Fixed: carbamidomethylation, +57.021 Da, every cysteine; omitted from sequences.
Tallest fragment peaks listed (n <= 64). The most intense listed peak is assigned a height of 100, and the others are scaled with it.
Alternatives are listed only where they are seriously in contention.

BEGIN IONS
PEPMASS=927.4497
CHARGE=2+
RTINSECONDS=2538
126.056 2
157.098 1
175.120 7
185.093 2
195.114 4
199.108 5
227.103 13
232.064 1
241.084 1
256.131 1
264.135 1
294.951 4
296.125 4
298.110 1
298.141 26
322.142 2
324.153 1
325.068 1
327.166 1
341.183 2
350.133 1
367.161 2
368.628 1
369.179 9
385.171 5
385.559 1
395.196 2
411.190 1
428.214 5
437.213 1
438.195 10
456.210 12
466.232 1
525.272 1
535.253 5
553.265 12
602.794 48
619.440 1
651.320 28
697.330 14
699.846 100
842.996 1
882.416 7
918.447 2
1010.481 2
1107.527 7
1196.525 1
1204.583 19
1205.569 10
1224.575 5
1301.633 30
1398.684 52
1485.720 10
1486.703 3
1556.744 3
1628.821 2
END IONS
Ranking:
1. PEAASPPPPQGQPYFDR (0.99)
Elemental formula: C84H120N22O26 | Error: +5.6 ppm | Intensity explained: 87% | Backbone bonds with an ion: 12 of 16 | From protein: Beta-adducin (ADD2, P35612) | Protein positions: 7-23 | Stretches of unproven order: P1-E2, G11-Q12, P13-Y14, F15-D16
Fragment annotation:
m/z 157.098: internal SP-CO
m/z 175.120: y1
m/z 185.093: internal SP
m/z 195.114: internal PP
m/z 199.108: a2
m/z 227.103: b2
m/z 256.131: internal ASP
m/z 298.141: b3
m/z 327.166: internal AASP
m/z 341.183: a4
m/z 369.179: b4
m/z 428.214: a5
m/z 437.213: y3
m/z 456.210: b5
m/z 525.272: a6
m/z 535.253: b6-H2O
m/z 553.265: b6
m/z 602.794: y10(2+)
m/z 651.320: y11(2+)
m/z 697.330: y5
m/z 699.846: y12(2+)
m/z 882.416: y7
m/z 918.447: prec-H2O(2+)
m/z 1010.481: y8
m/z 1107.527: y9
m/z 1204.583: y10
m/z 1301.633: y11
m/z 1398.684: y12
m/z 1485.720: y13
m/z 1556.744: y14

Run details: Species sampled: Homo sapiens. Ions fragmented via HCD.